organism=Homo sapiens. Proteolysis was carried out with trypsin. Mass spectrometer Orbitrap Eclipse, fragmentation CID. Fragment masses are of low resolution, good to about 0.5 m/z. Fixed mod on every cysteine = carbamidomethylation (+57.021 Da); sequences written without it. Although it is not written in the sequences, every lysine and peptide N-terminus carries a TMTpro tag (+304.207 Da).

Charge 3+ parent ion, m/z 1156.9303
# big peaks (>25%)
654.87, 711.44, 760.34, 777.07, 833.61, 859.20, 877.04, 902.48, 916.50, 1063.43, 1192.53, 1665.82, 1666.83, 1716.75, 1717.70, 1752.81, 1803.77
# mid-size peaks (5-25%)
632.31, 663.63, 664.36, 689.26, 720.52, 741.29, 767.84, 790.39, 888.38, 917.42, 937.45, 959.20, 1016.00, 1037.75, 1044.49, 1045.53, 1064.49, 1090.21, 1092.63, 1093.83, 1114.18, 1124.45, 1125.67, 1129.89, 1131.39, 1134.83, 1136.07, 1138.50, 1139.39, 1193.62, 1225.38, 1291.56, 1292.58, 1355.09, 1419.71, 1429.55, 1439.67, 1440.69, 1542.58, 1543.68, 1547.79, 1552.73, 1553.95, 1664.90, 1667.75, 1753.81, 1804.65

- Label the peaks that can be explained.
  {"632.31": "y5", "760.34": "y6 +Q", "916.50": "y8 +GV", "1063.43": "y9 +F", "1192.53": "y10 +E", "1291.56": "y11 +V", "1419.71": "y12 +Q", "1716.75": "y15 +PEA", "1803.77": "y16 +S", "902.48": "y16++", "959.20": "y17++ +L", "1016.00": "y18++ +L", "689.26": "b3 +QQQ", "790.39": "b4 +T", "937.45": "b5 +F", "1225.38": "b7 +CQ", "1439.67": "b9 +TL", "1552.73": "b10 +L", "777.07": "b10++", "1665.82": "b11 +L", "833.61": "b11++", "1752.81": "b12 +S", "877.04": "b12++", "1355.09": "b21++", "1547.79": "b24++ +QQE", "859.20": "y15++ or y7", "917.42": "y8 M+1", "1064.49": "y9 M+1", "1193.62": "y10 M+1", "1292.58": "y11 M+1", "1440.69": "b9 M+1", "1666.83": "b11 M+1", "1717.70": "y15 M+1", "1753.81": "b12 M+1", "1804.65": "y16 M+1"}

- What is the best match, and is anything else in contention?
  1. QQQTFCQTLLLSPEAQVEFGVQQEISR (confidence 99%)

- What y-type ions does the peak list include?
  y5, y6, y8, y9, y10, y11, y12, y15, y16, y17 and y18.

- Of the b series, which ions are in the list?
  b3, b4, b5, b7, b9, b10, b11, b12, b21 and b24.